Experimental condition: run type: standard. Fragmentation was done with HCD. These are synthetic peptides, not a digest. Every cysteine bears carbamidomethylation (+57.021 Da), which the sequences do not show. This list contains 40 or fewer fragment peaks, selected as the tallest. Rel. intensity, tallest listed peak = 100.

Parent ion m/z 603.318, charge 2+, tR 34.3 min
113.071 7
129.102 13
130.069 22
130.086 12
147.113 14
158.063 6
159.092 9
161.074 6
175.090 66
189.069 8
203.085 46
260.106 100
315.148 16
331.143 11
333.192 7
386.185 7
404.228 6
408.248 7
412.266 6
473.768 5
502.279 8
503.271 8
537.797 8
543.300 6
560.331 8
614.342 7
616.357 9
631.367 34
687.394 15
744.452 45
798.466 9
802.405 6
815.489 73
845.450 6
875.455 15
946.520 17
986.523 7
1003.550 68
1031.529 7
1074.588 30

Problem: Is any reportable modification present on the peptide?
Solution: Nope.

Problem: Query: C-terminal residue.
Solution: K (lysine).

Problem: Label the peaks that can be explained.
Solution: 129.102 = y1-H2O+, 130.086 = y1-NH3+, 147.113 = y1+, 159.092 = Imm-W, 161.074 = int(GM-CO), 175.090 = a2+, 189.069 = int(GM), 203.085 = b2+, 260.106 = b3+, 331.143 = int(AGMA), 333.192 = y2+, 404.228 = y3+, 408.248 = y7++, 412.266 = int(ALAR), 473.768 = y8++, 502.279 = y9++, 537.797 = y10++, 543.300 = y4-NH3+, 560.331 = y4+, 614.342 = y5-NH3+, 631.367 = y5+, 744.452 = y6+, 798.466 = y7-NH3+, 802.405 = b8+, 815.489 = y7+, 986.523 = y9-NH3+, 1003.550 = y9+, 1074.588 = y10+

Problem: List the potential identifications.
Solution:
* MAGMALARAWK	confident

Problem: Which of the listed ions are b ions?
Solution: b2, b3 and b8.

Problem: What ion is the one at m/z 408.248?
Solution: At m/z 408.248: y7++, corresponding to the last 7 residues (ALARAWK), charge 2+.

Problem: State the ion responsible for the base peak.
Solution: m/z 260.106: b3+, the first 3 residues (MAG), charge 1+.